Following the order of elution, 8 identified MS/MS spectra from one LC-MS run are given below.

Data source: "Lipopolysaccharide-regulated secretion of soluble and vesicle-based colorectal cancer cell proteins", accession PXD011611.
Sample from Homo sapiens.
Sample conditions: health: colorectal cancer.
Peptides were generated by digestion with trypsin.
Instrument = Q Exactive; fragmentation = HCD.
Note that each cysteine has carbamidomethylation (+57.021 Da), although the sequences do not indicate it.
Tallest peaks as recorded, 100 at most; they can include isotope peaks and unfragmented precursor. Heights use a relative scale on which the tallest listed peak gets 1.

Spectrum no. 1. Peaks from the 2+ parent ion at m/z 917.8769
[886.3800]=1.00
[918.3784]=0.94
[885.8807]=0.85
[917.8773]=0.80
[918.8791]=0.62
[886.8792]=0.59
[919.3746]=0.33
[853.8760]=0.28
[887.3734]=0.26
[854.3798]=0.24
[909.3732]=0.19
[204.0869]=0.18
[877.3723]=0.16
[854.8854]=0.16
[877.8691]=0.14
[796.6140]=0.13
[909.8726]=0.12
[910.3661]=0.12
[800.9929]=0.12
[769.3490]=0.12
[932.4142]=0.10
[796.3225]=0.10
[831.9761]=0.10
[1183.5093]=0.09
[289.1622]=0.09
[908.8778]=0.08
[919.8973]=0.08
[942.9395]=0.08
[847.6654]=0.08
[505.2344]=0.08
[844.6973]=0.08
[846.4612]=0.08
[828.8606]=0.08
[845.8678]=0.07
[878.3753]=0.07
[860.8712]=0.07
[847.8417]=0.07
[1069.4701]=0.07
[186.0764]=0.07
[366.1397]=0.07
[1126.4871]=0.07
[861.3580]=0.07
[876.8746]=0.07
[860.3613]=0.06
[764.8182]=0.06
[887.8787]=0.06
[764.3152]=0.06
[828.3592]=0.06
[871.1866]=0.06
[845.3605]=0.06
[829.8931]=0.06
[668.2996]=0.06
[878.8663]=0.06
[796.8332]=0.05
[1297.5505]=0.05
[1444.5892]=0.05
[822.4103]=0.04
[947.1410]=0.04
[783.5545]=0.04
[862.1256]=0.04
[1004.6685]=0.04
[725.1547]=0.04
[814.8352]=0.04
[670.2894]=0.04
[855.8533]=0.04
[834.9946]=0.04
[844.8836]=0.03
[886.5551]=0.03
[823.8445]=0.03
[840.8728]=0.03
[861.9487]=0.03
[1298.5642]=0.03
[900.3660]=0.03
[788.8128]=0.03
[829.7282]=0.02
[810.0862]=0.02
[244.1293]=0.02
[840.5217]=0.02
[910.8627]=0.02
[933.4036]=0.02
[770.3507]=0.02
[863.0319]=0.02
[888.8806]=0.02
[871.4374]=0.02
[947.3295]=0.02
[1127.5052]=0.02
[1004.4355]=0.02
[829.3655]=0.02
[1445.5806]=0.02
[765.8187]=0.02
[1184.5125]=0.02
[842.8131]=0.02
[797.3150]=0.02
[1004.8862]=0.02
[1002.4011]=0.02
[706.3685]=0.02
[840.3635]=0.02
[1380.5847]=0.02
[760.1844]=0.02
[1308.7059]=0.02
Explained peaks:
b2+	244.1293
y2+	289.1622
y4+	505.2344
y5+	668.2996
y13-CH4SO++	764.3152
y13-CH4SO++ 13C	764.8182
y6+	769.3490
y6+ 13C	770.3507
y13++	796.3225
y14-CH4SO++	828.3592
y14-CH4SO++ 13C	828.8606
y14-CH4SO++ 13C2	829.3655
y14++	860.3613
parent-CH4SO++	885.8807
parent-CH4SO++ 13C	886.3800
parent-CH4SO++ 13C2	886.8792
parent-CH4SO++ 13C3	887.3734
parent-H2O++	908.8778
parent-NH3++	909.3732
parent-NH3++ 13C	909.8726
parent-NH3++ 13C2	910.3661
parent-NH3++ 13C3	910.8627
parent++	917.8773
parent++ 13C	918.3784
parent++ 13C2	918.8791
parent++ 13C3	919.3746
y7+	932.4142
y8+	1069.4701
y9+	1126.4871
y10+	1183.5093
y10+ 13C	1184.5125
y11+	1297.5505
y11+ 13C	1298.5642
y12-CH4SO+	1380.5847
y12+	1444.5892
y12+ 13C	1445.5806
Interpretation: DKM[Oxidation]M[Oxidation]NGGHYTYSENR
Probability: 99%
Next best: none close

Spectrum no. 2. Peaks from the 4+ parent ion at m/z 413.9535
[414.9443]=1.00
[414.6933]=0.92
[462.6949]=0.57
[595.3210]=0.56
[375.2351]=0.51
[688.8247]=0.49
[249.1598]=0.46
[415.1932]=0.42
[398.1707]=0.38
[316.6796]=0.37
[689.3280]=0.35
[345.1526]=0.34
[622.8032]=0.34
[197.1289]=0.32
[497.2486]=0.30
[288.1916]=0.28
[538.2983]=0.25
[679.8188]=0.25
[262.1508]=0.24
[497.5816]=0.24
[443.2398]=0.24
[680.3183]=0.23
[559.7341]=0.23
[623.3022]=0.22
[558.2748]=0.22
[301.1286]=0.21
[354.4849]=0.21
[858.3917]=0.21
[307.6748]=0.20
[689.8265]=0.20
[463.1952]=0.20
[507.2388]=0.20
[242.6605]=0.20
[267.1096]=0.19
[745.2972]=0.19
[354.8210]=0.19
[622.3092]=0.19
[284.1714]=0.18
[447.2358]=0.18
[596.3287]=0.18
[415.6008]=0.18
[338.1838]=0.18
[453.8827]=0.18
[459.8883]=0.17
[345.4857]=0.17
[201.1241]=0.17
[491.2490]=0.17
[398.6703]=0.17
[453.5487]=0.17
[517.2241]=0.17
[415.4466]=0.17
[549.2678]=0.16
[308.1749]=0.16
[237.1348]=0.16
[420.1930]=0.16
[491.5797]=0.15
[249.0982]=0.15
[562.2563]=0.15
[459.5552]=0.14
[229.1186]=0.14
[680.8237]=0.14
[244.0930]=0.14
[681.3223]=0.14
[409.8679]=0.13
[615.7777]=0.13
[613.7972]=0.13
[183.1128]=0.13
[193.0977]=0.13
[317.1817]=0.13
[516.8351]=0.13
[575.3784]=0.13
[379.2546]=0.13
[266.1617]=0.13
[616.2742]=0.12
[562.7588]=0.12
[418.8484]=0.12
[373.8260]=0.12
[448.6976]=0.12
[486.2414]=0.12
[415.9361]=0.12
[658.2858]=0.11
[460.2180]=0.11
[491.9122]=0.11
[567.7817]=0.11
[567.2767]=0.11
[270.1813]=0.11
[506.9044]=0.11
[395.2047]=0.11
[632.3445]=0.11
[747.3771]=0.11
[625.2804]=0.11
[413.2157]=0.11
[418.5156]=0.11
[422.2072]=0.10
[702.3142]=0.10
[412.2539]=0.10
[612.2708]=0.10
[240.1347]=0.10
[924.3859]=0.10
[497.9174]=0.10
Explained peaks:
a2+	249.1598
y2-H2O+	266.1617
y2+	284.1714
y5++	316.6796
y5++ 13C	317.1817
y3+	447.2358
y11+++	459.5552
y11+++ 13C	459.8883
y12+++	497.2486
y12+++ 13C	497.5816
y12+++ 13C2	497.9174
y9-H2O++	558.2748
y9++	567.2767
y9++ 13C	567.7817
y10-H2O++	622.3092
y10-NH3++	622.8032
y10-NH3++ 13C	623.3022
y5+	632.3445
y11-H2O++	679.8188
y11-H2O++ 13C	680.3183
y11-H2O++ 13C2	680.8237
y11-H2O++ 13C3	681.3223
y11++	688.8247
y11++ 13C	689.3280
y11++ 13C2	689.8265
y6+	747.3771
Interpretation: YLDQEKEDGKYHK
Probability: 99%
Next best: none close

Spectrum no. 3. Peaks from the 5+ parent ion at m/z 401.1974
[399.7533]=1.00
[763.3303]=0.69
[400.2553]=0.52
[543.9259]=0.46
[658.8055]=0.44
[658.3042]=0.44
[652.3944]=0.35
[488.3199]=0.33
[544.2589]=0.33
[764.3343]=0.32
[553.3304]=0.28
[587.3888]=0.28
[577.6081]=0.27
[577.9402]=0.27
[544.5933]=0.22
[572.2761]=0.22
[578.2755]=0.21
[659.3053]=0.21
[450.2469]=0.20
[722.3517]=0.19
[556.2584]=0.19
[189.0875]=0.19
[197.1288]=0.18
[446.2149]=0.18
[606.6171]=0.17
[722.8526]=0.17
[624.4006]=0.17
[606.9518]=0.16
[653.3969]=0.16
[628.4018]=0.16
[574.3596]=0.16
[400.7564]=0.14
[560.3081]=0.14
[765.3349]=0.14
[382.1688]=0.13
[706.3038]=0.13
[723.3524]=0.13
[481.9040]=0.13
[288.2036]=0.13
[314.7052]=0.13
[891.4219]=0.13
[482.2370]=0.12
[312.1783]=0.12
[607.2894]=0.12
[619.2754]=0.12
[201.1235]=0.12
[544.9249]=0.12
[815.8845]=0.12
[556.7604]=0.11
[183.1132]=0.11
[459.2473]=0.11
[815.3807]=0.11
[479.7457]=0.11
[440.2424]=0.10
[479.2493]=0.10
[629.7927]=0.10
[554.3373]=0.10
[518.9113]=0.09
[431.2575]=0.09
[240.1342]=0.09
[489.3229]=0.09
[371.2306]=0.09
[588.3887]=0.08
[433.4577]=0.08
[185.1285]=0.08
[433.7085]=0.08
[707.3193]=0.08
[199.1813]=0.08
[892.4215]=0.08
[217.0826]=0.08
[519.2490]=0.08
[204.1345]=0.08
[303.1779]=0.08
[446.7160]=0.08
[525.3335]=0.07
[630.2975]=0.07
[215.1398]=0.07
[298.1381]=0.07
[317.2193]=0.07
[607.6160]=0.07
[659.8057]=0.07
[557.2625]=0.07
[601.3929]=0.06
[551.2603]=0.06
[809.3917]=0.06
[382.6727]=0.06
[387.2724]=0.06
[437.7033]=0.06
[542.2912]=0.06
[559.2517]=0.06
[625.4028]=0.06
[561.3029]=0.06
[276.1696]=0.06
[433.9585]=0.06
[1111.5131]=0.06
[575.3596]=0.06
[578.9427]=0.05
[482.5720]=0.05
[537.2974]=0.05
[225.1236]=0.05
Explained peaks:
b2+	185.1285
y2+	312.1783
y6++	382.1688
y6++ 13C	382.6727
y7-NH3++	437.7033
y7++	446.2149
y7++ 13C	446.7160
y3+	459.2473
y12+++	481.9040
y12+++ 13C	482.2370
y12+++ 13C2	482.5720
y14+++	543.9259
y14+++ 13C	544.2589
y14+++ 13C2	544.5933
y14+++ 13C3	544.9249
y9++	556.2584
y9++ 13C	556.7604
y9++ 13C2	557.2625
y15+++	577.6081
y15+++ 13C	577.9402
y15+++ 13C2	578.2755
y16+++	606.6171
y16+++ 13C	606.9518
y16+++ 13C2	607.2894
y4+	619.2754
y10++	629.7927
y10++ 13C	630.2975
y11++	658.3042
y11++ 13C	658.8055
y11++ 13C2	659.3053
y11++ 13C3	659.8057
y5+	706.3038
y12++	722.3517
y12++ 13C	722.8526
y12++ 13C2	723.3524
y6+	763.3303
y6+ 13C	764.3343
y6+ 13C2	765.3349
y14++	815.3807
y14++ 13C	815.8845
y7+	891.4219
y7+ 13C	892.4215
y9+	1111.5131
Interpretation: ALSTGEKGFGYKGSCFHR
Probability: 99%
Next best: none close

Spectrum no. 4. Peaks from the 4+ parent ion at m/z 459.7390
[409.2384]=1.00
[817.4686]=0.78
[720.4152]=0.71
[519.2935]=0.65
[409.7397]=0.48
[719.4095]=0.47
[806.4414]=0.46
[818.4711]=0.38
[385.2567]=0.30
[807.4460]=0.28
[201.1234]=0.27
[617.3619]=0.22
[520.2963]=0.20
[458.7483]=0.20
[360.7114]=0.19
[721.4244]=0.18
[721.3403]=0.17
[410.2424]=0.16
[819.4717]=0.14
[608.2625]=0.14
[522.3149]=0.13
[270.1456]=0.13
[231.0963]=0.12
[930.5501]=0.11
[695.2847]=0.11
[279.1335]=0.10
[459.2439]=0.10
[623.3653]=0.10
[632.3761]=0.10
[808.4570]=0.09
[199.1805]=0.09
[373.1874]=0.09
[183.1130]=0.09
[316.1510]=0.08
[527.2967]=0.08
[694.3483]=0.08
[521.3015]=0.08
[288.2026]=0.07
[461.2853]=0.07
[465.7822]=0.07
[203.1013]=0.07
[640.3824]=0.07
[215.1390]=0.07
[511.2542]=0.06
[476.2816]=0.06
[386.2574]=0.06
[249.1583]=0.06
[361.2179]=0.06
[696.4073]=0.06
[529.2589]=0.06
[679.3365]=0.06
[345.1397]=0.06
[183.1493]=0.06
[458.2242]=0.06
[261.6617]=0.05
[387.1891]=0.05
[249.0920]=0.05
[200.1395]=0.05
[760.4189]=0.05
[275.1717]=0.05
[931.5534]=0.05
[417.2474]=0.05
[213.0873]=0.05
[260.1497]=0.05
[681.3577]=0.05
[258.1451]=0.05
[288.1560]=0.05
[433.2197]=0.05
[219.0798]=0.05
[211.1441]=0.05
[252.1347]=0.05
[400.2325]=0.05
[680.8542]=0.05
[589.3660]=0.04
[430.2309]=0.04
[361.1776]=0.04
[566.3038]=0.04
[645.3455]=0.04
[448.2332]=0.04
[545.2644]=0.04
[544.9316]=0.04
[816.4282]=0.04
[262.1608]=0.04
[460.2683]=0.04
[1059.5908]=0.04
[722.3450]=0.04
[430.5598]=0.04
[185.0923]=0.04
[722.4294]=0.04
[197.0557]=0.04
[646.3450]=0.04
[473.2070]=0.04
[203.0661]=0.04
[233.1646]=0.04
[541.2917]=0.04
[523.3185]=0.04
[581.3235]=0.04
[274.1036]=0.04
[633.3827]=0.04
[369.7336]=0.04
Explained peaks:
int LP-CO	183.1493
int SD	203.0661
int TE-CO	203.1013
int LP	211.1441
int TE-H2O	213.0873
int AM[Oxidation]	219.0798
int TE	231.0963
int M[Oxidation]T	249.0920
y4++	261.6617
int ASD	274.1036
y2+	288.2026
int SDI	316.1510
b4+	345.1397
y6++	360.7114
y3+	385.2567
y3+ 13C	386.2574
int ASDI	387.1891
y7-H2O++	400.2325
y7++	409.2384
y7++ 13C	409.7397
y7++ 13C2	410.2424
int PPTH	433.2197
y8++	465.7822
b6-H2O+	511.2542
y4+	522.3149
y4+ 13C	523.3185
b6+	529.2589
y5+	623.3653
y11-H2O++	645.3455
y12-H2O++	680.8542
y12-NH3++	681.3577
y6+	720.4152
y6+ 13C	721.4244
y6+ 13C2	722.4294
y7+	817.4686
y7+ 13C	818.4711
y7+ 13C2	819.4717
y8+	930.5501
y8+ 13C	931.5534
y9+	1059.5908
Interpretation: AASDIAM[Oxidation]TELPPTHPIR
Probability: 99%
Next best: none close

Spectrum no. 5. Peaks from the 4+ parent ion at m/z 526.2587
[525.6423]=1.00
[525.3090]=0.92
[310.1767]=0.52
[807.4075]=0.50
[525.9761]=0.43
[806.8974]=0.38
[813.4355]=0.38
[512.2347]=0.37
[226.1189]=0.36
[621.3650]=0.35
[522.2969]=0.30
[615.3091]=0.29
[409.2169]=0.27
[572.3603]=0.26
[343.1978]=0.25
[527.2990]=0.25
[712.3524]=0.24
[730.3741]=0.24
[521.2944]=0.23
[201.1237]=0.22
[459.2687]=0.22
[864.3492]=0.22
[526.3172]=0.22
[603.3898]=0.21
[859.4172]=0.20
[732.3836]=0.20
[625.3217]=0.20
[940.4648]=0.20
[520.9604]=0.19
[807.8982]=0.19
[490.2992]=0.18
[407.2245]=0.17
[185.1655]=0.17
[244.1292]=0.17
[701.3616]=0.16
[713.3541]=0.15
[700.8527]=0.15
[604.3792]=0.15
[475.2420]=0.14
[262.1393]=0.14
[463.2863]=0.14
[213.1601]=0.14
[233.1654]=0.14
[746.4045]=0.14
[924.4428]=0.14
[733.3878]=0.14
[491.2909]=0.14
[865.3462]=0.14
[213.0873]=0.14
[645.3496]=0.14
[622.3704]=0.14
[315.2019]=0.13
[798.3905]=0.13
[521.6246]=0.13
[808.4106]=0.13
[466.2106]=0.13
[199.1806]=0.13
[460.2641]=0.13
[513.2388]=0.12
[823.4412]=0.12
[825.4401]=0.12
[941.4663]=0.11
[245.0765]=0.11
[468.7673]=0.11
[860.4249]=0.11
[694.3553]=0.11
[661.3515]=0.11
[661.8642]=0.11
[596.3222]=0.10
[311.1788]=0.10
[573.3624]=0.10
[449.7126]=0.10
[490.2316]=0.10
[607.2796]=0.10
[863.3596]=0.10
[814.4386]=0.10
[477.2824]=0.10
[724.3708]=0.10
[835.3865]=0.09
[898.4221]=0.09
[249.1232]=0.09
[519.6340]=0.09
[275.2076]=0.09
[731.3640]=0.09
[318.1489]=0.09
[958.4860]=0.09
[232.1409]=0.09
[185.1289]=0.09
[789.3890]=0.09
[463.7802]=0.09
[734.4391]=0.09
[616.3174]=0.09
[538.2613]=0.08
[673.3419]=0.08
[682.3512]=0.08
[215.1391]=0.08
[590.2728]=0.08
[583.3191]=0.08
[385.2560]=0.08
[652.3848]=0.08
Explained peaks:
b3-H2O+	226.1189
b3+	244.1292
y2+	310.1767
y2+ 13C	311.1788
a4+	315.2019
int AVM[Oxidation]	318.1489
b4+	343.1978
b5+	490.2316
y4+	512.2347
y4+ 13C	513.2388
y14+++	538.2613
y5+	625.3217
y12++	700.8527
y6+	712.3524
y6+ 13C	713.3541
y14-NH3++	798.3905
y14++	806.8974
y7+	825.4401
y8+	940.4648
y8+ 13C	941.4663
Interpretation: ATAVM[Oxidation]PDGQFKDISLSDYK
Probability: 99%
Next best: none close

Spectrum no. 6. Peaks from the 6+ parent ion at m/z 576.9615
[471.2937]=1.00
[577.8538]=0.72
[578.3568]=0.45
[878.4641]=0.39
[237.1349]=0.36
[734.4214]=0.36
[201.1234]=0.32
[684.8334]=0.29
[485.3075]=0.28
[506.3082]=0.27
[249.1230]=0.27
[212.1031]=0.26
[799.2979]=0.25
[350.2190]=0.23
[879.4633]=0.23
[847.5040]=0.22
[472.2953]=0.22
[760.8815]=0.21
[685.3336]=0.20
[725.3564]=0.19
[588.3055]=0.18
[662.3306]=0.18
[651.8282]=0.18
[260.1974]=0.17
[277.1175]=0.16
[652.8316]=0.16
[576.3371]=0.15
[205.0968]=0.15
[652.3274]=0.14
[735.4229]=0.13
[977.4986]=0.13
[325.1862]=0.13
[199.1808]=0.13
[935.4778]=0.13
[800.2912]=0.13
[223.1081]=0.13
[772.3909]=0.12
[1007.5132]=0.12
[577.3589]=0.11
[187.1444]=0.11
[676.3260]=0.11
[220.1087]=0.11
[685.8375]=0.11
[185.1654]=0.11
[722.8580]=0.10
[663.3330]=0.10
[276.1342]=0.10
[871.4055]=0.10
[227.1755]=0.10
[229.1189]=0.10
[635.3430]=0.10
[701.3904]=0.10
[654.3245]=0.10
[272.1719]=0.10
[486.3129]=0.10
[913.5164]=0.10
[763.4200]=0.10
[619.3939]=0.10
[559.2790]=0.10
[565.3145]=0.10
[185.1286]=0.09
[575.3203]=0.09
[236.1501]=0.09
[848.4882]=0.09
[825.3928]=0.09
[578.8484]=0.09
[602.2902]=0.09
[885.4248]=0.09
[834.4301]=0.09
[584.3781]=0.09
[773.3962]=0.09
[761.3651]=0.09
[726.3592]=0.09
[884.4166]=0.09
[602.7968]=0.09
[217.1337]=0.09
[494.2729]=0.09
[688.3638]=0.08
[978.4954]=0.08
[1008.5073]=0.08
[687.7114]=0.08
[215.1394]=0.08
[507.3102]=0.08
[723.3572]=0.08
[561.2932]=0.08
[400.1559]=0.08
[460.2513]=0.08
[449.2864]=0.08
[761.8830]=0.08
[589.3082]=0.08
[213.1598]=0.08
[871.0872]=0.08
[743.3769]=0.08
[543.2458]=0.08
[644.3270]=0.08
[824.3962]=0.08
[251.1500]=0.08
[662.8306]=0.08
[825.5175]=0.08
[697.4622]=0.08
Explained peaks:
y4++	236.1501
b2+	237.1349
y2+	260.1974
int PNI	325.1862
b3+	350.2190
b4+	449.2864
y4+	471.2937
y4+ 13C	472.2953
b5+	506.3082
b5+ 13C	507.3102
b6+	619.3939
y12-CH4SO++	652.8316
y12-NH3++	676.3260
y12++	684.8334
y12++ 13C	685.3336
y12++ 13C2	685.8375
b7+	734.4214
b7+ 13C	735.4229
b8+	847.5040
Interpretation: VHLVGIDIFTGKKYEDICPSTHNM[Oxidation]DVPNIK
Probability: 90%
Next best: none close

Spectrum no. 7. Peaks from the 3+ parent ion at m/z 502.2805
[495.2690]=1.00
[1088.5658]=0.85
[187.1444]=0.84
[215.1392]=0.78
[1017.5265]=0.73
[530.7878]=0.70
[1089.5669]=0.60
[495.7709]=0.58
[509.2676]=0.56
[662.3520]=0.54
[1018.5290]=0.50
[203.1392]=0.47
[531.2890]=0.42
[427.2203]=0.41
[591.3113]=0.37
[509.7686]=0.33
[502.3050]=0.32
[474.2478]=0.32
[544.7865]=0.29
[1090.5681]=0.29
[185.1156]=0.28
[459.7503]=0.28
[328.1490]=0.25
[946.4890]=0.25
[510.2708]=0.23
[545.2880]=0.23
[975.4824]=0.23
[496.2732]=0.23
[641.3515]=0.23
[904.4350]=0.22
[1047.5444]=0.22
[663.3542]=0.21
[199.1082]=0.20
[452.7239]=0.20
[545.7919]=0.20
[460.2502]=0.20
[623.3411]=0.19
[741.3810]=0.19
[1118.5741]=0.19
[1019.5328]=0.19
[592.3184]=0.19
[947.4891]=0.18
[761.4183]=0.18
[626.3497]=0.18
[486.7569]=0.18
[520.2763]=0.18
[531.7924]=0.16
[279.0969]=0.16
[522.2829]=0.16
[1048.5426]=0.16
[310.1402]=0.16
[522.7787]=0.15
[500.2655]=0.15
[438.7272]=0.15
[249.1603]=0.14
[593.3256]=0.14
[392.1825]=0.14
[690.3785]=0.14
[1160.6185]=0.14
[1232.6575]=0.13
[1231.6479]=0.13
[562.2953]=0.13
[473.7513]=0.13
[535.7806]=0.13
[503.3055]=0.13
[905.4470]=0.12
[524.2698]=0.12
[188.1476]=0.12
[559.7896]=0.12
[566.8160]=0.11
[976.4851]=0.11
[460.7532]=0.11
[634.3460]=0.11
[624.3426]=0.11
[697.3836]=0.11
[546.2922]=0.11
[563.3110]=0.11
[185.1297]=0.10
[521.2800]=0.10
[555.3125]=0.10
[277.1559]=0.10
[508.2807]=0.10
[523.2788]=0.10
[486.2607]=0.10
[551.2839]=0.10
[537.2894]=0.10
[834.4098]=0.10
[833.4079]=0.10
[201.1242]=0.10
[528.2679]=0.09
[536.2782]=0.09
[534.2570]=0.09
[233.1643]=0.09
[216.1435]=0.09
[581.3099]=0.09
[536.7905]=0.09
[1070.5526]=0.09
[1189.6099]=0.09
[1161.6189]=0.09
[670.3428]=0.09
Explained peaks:
y2-H2O+	185.1297
a2+	187.1444
a2+ 13C	188.1476
y2+	203.1392
b2+	215.1392
b2+ 13C	216.1435
b9++	524.2698
b6-H2O+	623.3411
b6-H2O+ 13C	624.3426
b6+	641.3515
b9+	1047.5444
b9+ 13C	1048.5426
b10+	1160.6185
b10+ 13C	1161.6189
b11+	1231.6479
b11+ 13C	1232.6575
Interpretation: LTPTEVKDYLAAIA
Probability: 99%
Next best: none close

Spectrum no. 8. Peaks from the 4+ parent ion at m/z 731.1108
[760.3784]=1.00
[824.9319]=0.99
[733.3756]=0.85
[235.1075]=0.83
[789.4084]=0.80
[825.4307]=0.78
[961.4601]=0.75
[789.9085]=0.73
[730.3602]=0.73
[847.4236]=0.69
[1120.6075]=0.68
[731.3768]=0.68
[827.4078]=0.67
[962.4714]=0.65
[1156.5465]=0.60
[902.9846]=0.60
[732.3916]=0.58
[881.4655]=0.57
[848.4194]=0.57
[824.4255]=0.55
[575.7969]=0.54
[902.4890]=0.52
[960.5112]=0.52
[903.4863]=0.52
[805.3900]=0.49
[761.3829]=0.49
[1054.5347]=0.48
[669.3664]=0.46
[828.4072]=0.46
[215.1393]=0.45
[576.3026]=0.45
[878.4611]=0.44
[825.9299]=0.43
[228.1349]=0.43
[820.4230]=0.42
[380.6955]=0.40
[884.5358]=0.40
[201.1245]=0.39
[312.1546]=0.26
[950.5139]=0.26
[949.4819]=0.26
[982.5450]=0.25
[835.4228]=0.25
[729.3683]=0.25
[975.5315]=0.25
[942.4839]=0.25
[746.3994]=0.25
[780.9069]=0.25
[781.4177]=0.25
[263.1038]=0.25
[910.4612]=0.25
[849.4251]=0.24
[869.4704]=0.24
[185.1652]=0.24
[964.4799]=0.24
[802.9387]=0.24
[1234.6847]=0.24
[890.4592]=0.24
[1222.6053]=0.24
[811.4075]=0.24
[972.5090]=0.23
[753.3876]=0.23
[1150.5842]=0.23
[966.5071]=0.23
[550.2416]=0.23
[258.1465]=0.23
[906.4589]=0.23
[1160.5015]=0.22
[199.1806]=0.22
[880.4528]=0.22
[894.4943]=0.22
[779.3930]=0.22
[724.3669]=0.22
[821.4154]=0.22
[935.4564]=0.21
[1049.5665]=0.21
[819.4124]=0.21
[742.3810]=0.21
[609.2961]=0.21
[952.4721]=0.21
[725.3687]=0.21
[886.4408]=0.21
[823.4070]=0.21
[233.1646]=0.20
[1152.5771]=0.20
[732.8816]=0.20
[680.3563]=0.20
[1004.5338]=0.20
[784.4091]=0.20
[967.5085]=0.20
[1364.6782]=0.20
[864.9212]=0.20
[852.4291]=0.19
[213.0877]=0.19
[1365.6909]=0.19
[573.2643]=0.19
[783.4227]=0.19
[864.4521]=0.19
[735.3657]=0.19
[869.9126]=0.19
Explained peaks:
b6+	669.3664
y6-H2O+	742.3810
y14-NH3++	780.9069
b7+	783.4227
y14++	789.4084
y14++ 13C	789.9085
y15++	824.9319
y15++ 13C	825.4307
y15++ 13C2	825.9299
y7+	847.4236
y7+ 13C	848.4194
y7+ 13C2	849.4251
y16++	881.4655
y8+	960.5112
b10+	1160.5015
y11+	1364.6782
y11+ 13C	1365.6909
Interpretation: AIHYALNCCGLAGGVEQFISDICPKK
Probability: 90%
Next best: none close